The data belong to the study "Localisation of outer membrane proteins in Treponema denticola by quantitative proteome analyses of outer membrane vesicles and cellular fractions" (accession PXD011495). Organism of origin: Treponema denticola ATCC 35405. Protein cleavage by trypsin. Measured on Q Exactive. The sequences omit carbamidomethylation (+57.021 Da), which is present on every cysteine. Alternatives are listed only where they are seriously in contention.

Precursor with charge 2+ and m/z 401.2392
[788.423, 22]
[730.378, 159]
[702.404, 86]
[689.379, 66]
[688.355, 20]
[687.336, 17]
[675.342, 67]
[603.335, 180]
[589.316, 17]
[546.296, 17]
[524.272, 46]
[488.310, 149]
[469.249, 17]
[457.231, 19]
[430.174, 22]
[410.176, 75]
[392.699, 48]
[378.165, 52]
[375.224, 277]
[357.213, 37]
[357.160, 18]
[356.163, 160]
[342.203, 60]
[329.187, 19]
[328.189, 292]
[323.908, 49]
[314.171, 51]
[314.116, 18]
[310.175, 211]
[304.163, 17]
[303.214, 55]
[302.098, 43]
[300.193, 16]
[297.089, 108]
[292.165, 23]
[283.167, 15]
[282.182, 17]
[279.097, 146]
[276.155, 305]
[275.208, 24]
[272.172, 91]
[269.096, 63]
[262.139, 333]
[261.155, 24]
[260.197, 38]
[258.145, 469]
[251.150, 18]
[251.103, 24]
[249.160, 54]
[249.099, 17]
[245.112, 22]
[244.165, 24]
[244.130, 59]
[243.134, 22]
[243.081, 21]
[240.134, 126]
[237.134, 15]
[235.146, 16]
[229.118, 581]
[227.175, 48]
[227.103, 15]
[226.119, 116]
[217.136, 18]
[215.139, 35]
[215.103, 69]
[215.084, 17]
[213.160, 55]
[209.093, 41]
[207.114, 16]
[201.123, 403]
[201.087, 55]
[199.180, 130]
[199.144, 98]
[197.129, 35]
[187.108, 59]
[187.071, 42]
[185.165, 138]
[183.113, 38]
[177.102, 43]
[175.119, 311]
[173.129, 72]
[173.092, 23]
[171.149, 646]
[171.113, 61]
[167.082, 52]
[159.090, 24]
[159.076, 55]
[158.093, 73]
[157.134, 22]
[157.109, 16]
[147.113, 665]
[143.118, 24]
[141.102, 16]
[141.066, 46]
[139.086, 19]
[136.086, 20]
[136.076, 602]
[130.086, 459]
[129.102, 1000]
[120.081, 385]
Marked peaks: 147.113 is y1 +K | 276.155 is y2 +E | 375.224 is y3 +V | 488.310 is y4 +L | 603.335 is y5 +D | 702.404 is y6 +V | 199.144 is b2 +VV | 314.171 is b3 +D | 129.102 is y1-H2O | 130.086 is y1-NH3 | 258.145 is y2-H2O | 357.213 is y3-H2O | 171.149 is a2 | 328.189 is int. VDL | 342.203 is int. LVE | 457.231 is int. DLVE
Assignment: VVDLVEK, 99%
PTMs: none; Calculated monoisotopic mass: 800.4644 Da; Error: -0.7 ppm; Matched intensity: 43%; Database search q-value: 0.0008; Source protein: Proline--tRNA ligase (proS, Q73KJ8); Position in protein: 579-585; Precursor neutral mass: 800.464 Da; Order taken from the database: none